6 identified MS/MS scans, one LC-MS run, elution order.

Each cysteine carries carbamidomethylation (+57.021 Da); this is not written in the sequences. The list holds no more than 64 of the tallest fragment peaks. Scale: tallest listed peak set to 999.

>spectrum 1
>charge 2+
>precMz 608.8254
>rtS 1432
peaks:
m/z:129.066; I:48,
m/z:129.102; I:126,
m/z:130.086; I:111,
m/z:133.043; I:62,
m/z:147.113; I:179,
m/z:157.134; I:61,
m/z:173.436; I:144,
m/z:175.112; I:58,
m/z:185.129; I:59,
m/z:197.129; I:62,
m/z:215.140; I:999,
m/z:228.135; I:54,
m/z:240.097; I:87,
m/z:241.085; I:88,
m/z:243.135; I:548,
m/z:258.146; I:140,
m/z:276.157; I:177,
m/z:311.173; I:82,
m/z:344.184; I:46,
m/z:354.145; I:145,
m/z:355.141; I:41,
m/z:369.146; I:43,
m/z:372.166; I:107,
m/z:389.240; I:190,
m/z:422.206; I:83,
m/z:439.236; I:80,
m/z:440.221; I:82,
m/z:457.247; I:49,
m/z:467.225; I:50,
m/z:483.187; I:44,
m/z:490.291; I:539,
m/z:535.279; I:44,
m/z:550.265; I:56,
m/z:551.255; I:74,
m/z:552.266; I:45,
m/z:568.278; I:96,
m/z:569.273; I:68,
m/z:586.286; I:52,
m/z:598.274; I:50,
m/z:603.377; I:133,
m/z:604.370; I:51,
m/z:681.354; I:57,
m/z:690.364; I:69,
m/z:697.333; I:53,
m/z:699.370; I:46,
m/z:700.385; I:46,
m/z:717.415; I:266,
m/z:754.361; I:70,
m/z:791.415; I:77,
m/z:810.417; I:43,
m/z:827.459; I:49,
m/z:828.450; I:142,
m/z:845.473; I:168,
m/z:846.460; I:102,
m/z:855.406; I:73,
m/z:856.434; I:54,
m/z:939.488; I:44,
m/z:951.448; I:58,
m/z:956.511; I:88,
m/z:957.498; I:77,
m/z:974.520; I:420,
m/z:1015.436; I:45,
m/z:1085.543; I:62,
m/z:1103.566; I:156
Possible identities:
#1 LEEQNITLEK, 99%
Peak annotations: y1 (147.113) | y2 (276.157) | y3 (389.240) | y4 (490.291) | y5 (603.377) | y6 (717.415) | y7 (845.473) | y8 (974.520) | y9 (1103.566) | b2 (243.135) | y1-H2O (129.102) | y1-NH3 (130.086) | y2-H2O (258.146) | y6-NH3 (700.385) | y7-H2O (827.459) | y7-NH3 (828.450) | y8-H2O (956.511) | y8-NH3 (957.498) | y9-H2O (1085.543) | a2 (215.140) | a3 (344.184) | int NI (228.135)
Probable second peptide in the scan: TTCTGVEM(ox)FR (2+, m/z 609.27): y5 (697.333) | y6 (754.361) | y7 (855.406) | y8 (1015.436)

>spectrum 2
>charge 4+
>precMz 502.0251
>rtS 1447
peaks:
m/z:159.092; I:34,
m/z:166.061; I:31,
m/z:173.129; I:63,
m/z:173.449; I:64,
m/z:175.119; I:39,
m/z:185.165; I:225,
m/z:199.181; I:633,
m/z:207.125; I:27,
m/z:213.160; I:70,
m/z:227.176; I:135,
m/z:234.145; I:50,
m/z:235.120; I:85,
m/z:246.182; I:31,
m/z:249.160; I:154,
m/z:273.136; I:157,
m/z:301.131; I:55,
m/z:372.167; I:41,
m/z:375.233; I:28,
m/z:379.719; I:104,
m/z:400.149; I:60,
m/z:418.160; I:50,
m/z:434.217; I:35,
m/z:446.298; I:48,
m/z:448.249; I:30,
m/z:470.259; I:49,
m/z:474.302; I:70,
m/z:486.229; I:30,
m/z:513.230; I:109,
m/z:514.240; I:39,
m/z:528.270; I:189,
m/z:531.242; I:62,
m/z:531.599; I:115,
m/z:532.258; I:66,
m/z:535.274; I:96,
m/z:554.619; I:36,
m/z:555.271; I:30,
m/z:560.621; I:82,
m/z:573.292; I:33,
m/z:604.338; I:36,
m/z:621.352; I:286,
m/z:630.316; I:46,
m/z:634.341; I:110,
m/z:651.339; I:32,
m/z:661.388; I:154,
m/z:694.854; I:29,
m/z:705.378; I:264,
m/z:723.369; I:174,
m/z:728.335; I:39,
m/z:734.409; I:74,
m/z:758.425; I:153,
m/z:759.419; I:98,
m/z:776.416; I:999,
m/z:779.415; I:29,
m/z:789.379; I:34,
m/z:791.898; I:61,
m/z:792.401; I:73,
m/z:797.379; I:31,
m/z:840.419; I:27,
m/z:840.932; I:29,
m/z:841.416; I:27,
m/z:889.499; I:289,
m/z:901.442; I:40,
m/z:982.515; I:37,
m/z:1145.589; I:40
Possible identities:
#1 LVIPHGSGVYSHHFVVTR, 99%
Peak annotations: y1 (175.119) | y3 (375.233) | y4 (474.302) | y6 (758.425) | y6(2+) (379.719) | y7(2+) (448.249) | y8 (982.515) | y9 (1145.589) | y9(2+) (573.292) | y11(2+) (651.339) | y12(2+) (694.854) | y13(2+) (723.369) | y14(2+) (791.898) | y14(3+) (528.270) | y15(2+) (840.419) | y15(3+) (560.621) | b2 (213.160) | y5-NH3 (604.338) | a2 (185.165) | y14(2+) 13C (792.401)
Probable second peptide in the scan: IIDSQSLVK (2+, m/z 501.80): b2 (227.176) | y2 (246.182) | y4 (446.298) | y6 (661.388) | y7 (776.416) | y8 (889.499)

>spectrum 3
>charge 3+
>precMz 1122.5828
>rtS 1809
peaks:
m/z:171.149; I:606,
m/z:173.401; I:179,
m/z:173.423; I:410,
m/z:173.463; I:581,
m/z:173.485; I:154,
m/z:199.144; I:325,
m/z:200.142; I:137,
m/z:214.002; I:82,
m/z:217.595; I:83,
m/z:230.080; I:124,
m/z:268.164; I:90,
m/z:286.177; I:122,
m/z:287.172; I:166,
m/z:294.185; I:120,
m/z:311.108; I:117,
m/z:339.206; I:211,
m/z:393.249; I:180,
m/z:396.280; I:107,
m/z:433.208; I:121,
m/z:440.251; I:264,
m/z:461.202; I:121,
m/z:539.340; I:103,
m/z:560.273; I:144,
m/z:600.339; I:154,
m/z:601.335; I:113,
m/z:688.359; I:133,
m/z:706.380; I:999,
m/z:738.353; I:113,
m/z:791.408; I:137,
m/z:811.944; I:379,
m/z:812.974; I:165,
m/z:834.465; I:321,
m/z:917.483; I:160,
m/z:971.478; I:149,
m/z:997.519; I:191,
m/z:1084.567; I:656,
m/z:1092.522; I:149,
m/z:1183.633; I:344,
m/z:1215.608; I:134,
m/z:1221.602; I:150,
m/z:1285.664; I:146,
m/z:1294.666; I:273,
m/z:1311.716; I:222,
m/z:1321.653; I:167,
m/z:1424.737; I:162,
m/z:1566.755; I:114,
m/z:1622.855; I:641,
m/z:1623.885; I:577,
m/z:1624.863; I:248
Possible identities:
#1 VVSAKDSNKYEVYM(ox)LPTLQVSYKPTDFVK, 90%
Peak annotations: y3 (393.249) | y6 (706.380) | y7 (834.465) | y8 (997.519) | y9 (1084.567) | y10 (1183.633) | y11 (1311.716) | y14 (1622.855) | y14(2+) (811.944) | b2 (199.144) | b3 (286.177) | b6 (600.339) | b11 (1221.602) | b17(2+) (971.478) | y6-H2O (688.359) | y11-NH3 (1294.666) | y28-H2O(2+) (1624.863) | b3-H2O (268.164) | b4-H2O (339.206) | a2 (171.149) | int SAK (287.172) | int YM(ox) (311.108) | int PTLQ (440.251) | int PTDF (461.202) | int PTDFV (560.273)

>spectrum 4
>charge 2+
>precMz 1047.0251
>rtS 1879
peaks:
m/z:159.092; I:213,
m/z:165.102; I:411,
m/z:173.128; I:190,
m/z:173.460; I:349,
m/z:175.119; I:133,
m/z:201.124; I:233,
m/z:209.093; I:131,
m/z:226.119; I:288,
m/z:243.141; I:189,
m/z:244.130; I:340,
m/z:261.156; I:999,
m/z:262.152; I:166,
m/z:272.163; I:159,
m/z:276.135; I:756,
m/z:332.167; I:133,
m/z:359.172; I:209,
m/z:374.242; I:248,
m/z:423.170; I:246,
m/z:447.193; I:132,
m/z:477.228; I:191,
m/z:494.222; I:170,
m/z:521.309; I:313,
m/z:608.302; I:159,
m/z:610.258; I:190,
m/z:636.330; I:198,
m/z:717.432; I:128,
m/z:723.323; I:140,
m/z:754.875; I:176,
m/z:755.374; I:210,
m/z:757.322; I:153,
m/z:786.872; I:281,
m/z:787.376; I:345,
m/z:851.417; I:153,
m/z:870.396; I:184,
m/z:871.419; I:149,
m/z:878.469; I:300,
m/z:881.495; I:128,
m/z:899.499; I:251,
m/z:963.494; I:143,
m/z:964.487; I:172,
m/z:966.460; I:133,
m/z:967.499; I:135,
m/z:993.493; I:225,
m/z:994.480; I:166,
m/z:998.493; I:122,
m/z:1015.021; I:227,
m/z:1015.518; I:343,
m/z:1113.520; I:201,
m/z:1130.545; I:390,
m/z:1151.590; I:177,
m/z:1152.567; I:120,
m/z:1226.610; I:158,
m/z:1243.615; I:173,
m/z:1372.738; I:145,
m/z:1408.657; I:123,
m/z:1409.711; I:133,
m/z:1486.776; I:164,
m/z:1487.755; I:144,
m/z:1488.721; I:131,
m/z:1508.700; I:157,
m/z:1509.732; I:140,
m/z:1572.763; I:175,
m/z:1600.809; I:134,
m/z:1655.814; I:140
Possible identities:
#1 FQM(ox)ALDKIHDLEDFINK, 99%
Peak annotations: y2 (261.156) | y3 (374.242) | y4 (521.309) | y5 (636.330) | y7 (878.469) | y8 (993.493) | y9 (1130.545) | y10 (1243.615) | y12 (1486.776) | b2 (276.135) | b3 (423.170) | b8 (963.494) | b10(2+) (608.302) | b13 (1572.763) | b13(2+) (786.872) | y2-NH3 (244.130) | y9-NH3 (1113.520) | y10-NH3 (1226.610) | y16-H2O(2+) (964.487) | b3-CH4SO (359.172) | b8-CH4SO (899.499) | b10-CH4SO (1151.590) | b14-CH4SO (1655.814) | b14-H2O(2+) (851.417) | prec-CH4SO(2+) (1015.021) | int M(ox)AL (332.167) | int M(ox)ALD (447.193) | b13(2+) 13C (787.376) | prec-CH4SO(2+) 13C (1015.518)

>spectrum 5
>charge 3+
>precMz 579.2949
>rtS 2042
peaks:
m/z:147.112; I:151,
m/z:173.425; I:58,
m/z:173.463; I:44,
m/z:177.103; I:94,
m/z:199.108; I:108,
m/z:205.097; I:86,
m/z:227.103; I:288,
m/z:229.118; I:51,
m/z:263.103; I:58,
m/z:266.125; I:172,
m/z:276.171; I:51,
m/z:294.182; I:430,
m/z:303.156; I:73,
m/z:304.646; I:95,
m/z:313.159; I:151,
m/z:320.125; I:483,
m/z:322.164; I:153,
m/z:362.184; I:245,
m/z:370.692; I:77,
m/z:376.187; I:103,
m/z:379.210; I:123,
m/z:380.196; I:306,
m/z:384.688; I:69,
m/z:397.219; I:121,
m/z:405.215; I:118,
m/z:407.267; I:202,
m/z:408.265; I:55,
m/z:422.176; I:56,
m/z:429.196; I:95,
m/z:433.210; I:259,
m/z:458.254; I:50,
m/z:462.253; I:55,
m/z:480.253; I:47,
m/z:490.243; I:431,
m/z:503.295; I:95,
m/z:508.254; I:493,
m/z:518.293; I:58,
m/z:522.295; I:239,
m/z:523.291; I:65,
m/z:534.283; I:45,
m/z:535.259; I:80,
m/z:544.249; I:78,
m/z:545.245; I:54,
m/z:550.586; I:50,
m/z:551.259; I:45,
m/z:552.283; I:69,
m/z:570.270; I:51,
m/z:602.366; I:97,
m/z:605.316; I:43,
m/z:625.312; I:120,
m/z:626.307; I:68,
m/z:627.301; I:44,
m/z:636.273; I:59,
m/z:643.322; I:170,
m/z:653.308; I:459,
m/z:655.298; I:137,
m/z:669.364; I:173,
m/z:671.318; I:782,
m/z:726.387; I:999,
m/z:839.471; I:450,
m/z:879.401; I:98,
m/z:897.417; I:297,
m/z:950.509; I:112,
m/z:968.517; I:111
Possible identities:
#1 ELHQYPELGFDLFK, 99%
Peak annotations: y1 (147.112) | y2 (294.182) | y3 (407.267) | y4 (522.295) | y5 (669.364) | y6 (726.387) | y7 (839.471) | y8 (968.517) | b3 (380.196) | b4 (508.254) | b5 (671.318) | b6(2+) (384.688) | b7 (897.417) | y2-H2O (276.171) | y8-H2O (950.509) | b3-H2O (362.184) | b4-H2O (490.243) | b5-H2O (653.308) | b7-H2O (879.401) | a5 (643.322) | int GF-CO (177.103) | int PE-CO (199.108) | int GF (205.097) | int PE (227.103) | int DL (229.118) | int FD (263.103) | int HQ (266.125) | int GFD (320.125) | int FDL (376.187) | int LHQ (379.210) | int LGFD (433.210)

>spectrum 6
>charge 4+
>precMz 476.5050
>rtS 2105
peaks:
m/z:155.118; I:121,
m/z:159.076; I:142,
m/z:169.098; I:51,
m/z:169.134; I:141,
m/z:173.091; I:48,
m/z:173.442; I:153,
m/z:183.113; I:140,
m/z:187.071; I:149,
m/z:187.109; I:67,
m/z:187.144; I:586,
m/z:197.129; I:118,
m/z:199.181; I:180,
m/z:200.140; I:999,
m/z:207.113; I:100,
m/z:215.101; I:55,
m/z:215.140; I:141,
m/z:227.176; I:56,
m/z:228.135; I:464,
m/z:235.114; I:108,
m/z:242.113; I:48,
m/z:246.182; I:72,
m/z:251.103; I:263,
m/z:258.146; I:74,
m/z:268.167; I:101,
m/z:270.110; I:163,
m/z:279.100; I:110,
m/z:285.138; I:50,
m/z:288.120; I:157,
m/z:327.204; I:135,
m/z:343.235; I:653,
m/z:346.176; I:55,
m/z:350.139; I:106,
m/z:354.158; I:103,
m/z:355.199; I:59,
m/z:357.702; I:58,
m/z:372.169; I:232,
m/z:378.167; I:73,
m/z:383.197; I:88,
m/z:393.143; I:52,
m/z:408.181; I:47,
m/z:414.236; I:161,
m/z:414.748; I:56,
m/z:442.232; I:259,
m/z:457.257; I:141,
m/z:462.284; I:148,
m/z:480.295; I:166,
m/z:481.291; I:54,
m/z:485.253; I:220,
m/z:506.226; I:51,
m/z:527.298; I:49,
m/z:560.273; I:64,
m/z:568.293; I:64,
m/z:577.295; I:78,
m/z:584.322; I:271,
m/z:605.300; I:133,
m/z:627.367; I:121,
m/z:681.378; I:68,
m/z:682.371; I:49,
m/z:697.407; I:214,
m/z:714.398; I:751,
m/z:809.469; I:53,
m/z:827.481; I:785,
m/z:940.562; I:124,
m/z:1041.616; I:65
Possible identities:
#1 NIVDYADATILSFHPVK, 99%
Peak annotations: y2 (246.182) | y3 (343.235) | y4 (480.295) | y5 (627.367) | y6 (714.398) | y6(2+) (357.702) | y7 (827.481) | y8 (940.562) | y9 (1041.616) | b2 (228.135) | b3 (327.204) | b4 (442.232) | b5 (605.300) | y4-H2O (462.284) | y7-H2O (809.469) | a2 (200.140) | a4 (414.236) | int AD-CO (159.076) | int PV-CO (169.134) | int AT (173.091) | int AD (187.071) | int TI-CO (187.144) | int PV (197.129) | int IL-CO (199.181) | int TI (215.140) | int IL (227.176) | int DY-CO (251.103) | int DAT-H2O (270.110) | int DY (279.100) | int FH (285.138) | int DAT (288.120) | int DYA (350.139) | int SFH-H2O (354.158) | int SFH (372.169) | int VDY (378.167) | int LSFH (485.253)

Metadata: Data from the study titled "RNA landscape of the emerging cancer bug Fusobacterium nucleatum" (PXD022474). The sample was taken from Fusobacterium nucleatum subsp. nucleatum ATCC 23726. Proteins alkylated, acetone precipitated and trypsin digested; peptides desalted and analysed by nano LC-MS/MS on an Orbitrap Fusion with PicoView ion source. Experimental condition: strain: ATCC 23726. Enzyme used for proteolysis: trypsin. Tandem mass spectra were obtained on Orbitrap Fusion by means of HCD fragmentation.